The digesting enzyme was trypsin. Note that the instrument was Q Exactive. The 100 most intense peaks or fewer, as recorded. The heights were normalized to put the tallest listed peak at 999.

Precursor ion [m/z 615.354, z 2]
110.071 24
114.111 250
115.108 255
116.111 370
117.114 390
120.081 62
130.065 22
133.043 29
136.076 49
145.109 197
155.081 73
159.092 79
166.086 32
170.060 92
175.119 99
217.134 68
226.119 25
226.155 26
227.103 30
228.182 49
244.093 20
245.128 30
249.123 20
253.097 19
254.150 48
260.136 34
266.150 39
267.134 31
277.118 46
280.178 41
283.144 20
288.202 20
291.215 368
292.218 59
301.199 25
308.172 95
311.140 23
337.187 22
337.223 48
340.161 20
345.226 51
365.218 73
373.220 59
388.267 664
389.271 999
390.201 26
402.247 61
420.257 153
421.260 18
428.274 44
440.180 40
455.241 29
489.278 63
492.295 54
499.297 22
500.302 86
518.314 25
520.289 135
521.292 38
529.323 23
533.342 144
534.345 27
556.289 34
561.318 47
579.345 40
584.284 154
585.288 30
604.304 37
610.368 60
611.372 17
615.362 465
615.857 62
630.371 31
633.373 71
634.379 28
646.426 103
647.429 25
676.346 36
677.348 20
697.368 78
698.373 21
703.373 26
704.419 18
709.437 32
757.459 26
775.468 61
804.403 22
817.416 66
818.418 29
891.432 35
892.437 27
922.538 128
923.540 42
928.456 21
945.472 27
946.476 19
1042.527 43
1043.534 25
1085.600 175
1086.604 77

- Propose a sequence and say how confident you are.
    (itraq4)-YFELLEK(itraq4) [fairly high, 85%]
  (itraq4)-YFEILEK(itraq4) [very low, 10%]

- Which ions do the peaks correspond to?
  291.215 (y1) | 420.257 (y2) | 533.342 (y3) | 646.426 (y4) | 775.468 (y5) | 922.538 (y6) | 308.172 (b1) | 455.241 (b2) | 584.284 (b3) | 697.368 (b4) | 402.247 (y2-H2O) | 757.459 (y5-H2O) | 280.178 (a1) | 556.289 (a3) | 390.201 (int FEL) | 120.081 (immonium F) | 136.076 (immonium Y) | 145.109 (intact tag) | 114.111 (reporter ion) | 115.108 (reporter ion) | 116.111 (reporter ion) | 117.114 (reporter ion) | 292.218 (y1 iso1) | 421.260 (y2 iso1) | 534.345 (y3 iso1) | 585.288 (b3 iso1) | 647.429 (y4 iso1) | 698.373 (b4 iso1) | 923.540 (y6 iso1)

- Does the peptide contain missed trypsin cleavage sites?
  The peptide contains none.

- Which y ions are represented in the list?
  y1, y2, y3, y4, y5 and y6.